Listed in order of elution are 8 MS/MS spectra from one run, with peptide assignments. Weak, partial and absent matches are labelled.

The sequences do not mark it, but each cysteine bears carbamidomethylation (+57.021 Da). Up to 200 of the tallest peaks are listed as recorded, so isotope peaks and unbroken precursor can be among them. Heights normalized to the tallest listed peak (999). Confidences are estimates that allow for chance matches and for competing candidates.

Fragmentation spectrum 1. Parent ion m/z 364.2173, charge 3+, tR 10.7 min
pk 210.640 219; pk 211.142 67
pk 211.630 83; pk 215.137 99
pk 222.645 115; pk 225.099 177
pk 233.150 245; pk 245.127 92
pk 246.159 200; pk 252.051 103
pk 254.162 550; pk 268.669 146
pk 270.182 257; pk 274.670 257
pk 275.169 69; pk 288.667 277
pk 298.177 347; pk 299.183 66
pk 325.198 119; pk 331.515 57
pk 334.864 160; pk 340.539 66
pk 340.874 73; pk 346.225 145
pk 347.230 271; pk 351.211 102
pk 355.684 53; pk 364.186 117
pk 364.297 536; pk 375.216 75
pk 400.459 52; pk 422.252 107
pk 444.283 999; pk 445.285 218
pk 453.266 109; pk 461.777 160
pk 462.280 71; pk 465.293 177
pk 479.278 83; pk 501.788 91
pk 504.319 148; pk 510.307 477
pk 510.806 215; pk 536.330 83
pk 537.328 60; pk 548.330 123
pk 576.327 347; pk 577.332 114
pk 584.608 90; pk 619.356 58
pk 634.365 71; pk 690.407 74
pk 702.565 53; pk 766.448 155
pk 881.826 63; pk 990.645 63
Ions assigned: 347.230 [y2 +K[Lactyl]K], 444.283 [y3 +P], 222.645 [y3^2+], 766.448 [y6 +PPQ], 461.777 [y7^2+ +R], 510.307 [y8^2+ +P], 340.539 [y8^3+], 325.198 [b3 +APR], 422.252 [b4 +P], 211.630 [b4^2+], 375.216 [y6-NH3^2+], 453.266 [y7-NH3^2+], 501.788 [y8-NH3^2+], 576.327 [int(PRPPQ)], 340.874 [y8^3+ 13C], 445.285 [y3 13C], 462.280 [y7^2+ 13C], 510.806 [y8^2+ 13C], 577.332 [int(PRPPQ) 13C]
Peptide call: APRPPQPK[Lactyl]K (60%); or APRPPQPKK[Lactyl] (15%)
Same sequence; the site is what is uncertain.

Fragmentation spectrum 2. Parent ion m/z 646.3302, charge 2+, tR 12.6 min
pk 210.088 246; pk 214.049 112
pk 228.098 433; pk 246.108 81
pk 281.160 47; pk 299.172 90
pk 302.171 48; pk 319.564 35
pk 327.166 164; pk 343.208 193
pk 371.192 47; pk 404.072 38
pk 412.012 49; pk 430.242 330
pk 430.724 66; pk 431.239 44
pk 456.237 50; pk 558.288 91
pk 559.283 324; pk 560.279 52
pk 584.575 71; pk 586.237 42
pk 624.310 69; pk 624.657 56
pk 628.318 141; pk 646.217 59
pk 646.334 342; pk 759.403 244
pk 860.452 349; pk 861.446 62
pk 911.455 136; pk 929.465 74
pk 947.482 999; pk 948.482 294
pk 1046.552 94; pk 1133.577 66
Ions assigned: 343.208 [y3 +PAR], 430.242 [y4 +S], 559.283 [y5 +E], 759.403 [y6 +K[Lactyl]], 860.452 [y7 +T], 430.724 [y7^2+], 947.482 [y8 +S], 1046.552 [y9 +V], 1133.577 [y10 +S], 246.108 [b3 +ASS], 371.192 [y6-H2O^2+], 929.465 [y8-H2O], 558.288 [y10-H2O^2+], 228.098 [b3-H2O], 327.166 [b4-H2O], 302.171 [int(TK[Lactyl])], 948.482 [y8 13C]
Peptide call: ASSVSTK[Lactyl]ESPAR (90%)

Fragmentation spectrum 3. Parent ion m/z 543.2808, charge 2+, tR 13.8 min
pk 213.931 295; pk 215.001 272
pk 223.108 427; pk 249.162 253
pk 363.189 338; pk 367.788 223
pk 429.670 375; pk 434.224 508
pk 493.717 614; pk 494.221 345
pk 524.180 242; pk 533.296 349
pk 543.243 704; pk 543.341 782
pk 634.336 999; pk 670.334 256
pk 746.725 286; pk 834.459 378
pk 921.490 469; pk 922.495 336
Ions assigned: 363.189 [y3 +SEK], 434.224 [y4 +A], 533.296 [y5 +V], 634.336 [y6 +T], 834.459 [y7 +K[Lactyl]], 921.490 [y8 +S], 223.108 [a2], 922.495 [y8 13C]
Peptide call: YSK[Lactyl]TVASEK via the M+1 peak (90%)

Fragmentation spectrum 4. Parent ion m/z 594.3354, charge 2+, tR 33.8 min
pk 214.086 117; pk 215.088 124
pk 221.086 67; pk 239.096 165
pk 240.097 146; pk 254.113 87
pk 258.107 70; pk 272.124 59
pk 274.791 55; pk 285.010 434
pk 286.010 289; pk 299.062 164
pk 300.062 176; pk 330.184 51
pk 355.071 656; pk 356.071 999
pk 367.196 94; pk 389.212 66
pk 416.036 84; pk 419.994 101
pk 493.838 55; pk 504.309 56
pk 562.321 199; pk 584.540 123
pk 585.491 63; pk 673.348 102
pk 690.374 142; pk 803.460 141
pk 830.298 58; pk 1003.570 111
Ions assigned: 562.321 [y5], 690.374 [y6 +Q], 803.460 [y7 +L], 1003.570 [y9 +SL], 272.124 [b3 +SPS], 673.348 [y6-NH3], 254.113 [b3-H2O], 367.196 [b4-H2O]
Peptide call: SPSLLQSGAK[Lactyl]K (85%)

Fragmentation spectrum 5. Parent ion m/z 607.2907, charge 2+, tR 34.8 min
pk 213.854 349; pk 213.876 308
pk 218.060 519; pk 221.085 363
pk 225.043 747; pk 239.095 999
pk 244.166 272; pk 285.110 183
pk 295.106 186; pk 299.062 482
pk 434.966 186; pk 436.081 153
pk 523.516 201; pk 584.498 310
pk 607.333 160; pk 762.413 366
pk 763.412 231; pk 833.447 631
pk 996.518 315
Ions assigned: 244.166 [y2 +PK], 762.413 [y6], 833.447 [y7 +A], 996.518 [y8 +Y], 218.060 [b2 +GC], 763.412 [y6 13C]
Peptide call: GCYAK[Lactyl]NFGPK (40%)

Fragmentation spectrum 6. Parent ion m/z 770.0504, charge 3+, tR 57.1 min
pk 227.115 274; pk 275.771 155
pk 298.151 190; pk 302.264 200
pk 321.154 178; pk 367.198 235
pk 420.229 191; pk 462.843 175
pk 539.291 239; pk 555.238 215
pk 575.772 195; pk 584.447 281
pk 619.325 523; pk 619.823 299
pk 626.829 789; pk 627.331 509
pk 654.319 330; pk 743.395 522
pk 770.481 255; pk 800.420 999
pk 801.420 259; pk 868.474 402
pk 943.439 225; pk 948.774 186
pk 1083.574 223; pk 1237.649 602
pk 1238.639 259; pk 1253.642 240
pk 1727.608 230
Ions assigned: 743.395 [y6], 800.420 [y7 +G], 1083.574 [y10 +PSV], 1237.649 [y12 +PG], 619.325 [y12^2+], 943.439 [b10], 619.823 [y12^2+ 13C], 801.420 [y7 13C]
Peptide call: ALSGTSPDDVQPGPSVGPPSK[Lactyl]DK (35%)

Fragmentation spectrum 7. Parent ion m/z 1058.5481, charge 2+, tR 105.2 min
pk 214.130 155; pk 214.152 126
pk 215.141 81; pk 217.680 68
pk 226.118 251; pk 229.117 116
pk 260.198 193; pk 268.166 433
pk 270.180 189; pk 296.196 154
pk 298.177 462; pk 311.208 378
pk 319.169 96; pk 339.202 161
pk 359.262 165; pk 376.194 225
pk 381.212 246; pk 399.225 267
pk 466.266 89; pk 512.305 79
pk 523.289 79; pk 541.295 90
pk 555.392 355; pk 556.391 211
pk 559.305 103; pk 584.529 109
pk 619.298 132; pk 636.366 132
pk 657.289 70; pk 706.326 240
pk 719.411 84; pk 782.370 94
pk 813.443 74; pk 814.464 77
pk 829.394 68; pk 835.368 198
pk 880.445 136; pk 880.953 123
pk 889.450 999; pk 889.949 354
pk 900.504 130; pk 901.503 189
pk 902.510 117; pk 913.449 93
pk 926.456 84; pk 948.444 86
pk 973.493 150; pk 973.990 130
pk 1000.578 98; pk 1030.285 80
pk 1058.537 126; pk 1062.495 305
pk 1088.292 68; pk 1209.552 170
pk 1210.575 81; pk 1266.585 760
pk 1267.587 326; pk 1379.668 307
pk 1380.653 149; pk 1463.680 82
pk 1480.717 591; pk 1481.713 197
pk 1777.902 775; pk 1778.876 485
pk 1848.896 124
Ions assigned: 319.169 [y3 +SGR], 376.194 [y4 +G], 619.298 [y6 +GW], 706.326 [y7 +S], 835.368 [y8 +E], 948.444 [y9 +L], 1062.495 [y10 +N], 1209.552 [y11 +F], 1266.585 [y12 +G], 1379.668 [y13 +L], 1480.717 [y14 +T], 1777.902 [y16 +PK[Lactyl]], 889.450 [y16^2+], 973.493 [y18^2+ +PA], 268.166 [b3 +LGP], 339.202 [b4 +A], 636.366 [b6 +PK[Lactyl]], 214.130 [y2-H2O], 1463.680 [y14-NH3], 880.445 [y16-H2O^2+], 719.411 [b7-H2O], 311.208 [a4], 1058.537 [prec^2+], 215.141 [int(TL)], 226.118 [int(GPA)], 270.180 [int(PK[Lactyl]-CO)], 298.177 [int(PK[Lactyl])], 381.212 [int(PK[Lactyl]T-H2O)], 399.225 [int(PK[Lactyl]T)], 466.266 [int(PAPK[Lactyl])], 512.305 [int(PK[Lactyl]TL)], 880.953 [y16-H2O^2+ 13C], 889.949 [y16^2+ 13C], 973.990 [y18^2+ 13C], 1267.587 [y12 13C], 1481.713 [y14 13C]
Peptide call: LGPAPK[Lactyl]TLGFNLESGWGSGR (90%)

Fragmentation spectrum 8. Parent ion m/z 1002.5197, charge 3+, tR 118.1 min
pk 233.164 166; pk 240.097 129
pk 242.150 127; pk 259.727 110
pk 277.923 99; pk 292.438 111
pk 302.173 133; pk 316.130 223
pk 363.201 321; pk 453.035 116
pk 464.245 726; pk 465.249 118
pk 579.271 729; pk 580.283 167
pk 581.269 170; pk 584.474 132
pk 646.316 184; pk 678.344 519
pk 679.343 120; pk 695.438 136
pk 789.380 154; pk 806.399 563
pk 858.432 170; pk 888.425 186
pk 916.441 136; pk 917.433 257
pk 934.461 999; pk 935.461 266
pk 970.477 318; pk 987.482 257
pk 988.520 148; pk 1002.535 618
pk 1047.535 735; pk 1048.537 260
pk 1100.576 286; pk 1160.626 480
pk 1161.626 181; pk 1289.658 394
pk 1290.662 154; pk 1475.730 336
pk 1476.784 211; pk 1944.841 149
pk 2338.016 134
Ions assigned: 363.201 [y3 +STR], 464.245 [y4 +T], 579.271 [y5 +D], 678.344 [y6 +V], 806.399 [y7 +Q], 934.461 [y8 +Q], 1047.535 [y9 +L], 1160.626 [y10 +L], 1289.658 [y11 +E], 1475.730 [y12 +W], 646.316 [b5], 888.425 [b7 +NQ], 987.482 [b8 +V], 1100.576 [b9 +L], 858.432 [b13^2+], 789.380 [y7-NH3], 916.441 [y8-H2O], 917.433 [y8-NH3], 970.477 [b8-NH3], 233.164 [a2], 242.150 [int(LQ)], 316.130 [int(WE)], 465.249 [y4 13C], 679.343 [y6 13C], 935.461 [y8 13C], 1048.537 [y9 13C], 1161.626 [y10 13C], 1290.662 [y11 13C]
Peptide call: FLEQQNQVLQTK[Lactyl]WELLQQVDTSTR via the M+1 peak (90%)

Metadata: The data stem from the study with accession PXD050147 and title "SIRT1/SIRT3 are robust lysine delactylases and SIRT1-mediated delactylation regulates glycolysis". Sample: Homo sapiens. The sample: strain: HepG2; material: cells; health: hepatoblastoma; genotype: wild type; extract: lysine lactylation peptide enrichment (pan anti-Kla). The digesting enzyme was trypsin. Which instrument and fragmentation? Q Exactive HF and HCD.